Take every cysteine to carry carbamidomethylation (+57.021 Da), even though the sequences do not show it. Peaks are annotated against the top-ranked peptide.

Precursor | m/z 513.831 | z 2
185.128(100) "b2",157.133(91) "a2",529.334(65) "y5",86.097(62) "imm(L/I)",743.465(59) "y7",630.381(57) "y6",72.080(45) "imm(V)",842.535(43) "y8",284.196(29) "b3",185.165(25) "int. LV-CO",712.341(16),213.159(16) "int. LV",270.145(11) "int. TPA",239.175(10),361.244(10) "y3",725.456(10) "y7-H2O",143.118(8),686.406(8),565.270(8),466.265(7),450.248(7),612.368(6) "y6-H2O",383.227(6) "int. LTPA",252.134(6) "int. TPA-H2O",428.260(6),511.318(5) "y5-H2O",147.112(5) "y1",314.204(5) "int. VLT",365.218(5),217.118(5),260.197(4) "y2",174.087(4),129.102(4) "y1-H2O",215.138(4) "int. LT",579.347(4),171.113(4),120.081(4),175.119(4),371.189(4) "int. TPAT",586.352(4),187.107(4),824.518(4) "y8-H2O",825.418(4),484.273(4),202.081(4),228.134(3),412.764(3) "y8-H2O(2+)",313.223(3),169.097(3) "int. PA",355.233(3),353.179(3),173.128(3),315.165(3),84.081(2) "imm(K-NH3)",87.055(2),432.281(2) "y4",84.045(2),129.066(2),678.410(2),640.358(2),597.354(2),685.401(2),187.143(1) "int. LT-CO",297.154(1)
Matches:
1) ALVLTPATLK: very strong, 99%
PTMs: none; Formula: C48H87N11O13; Monoisotopic mass: 1025.6485 Da; Intensity explained: 82%; Order not shown by the fragments: A1-L2

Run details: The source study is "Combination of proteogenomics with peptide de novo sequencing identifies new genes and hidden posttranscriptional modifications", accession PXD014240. The sample comes from Sordaria macrospora. Experimental condition: strain: R19027 (wild type); genotype: wild type; genome: PRJNA391581; material: mycelium; time: 7 days; medium: BMM liquid medium; method: trypsin digestion, pH 8. For digestion, trypsin was used.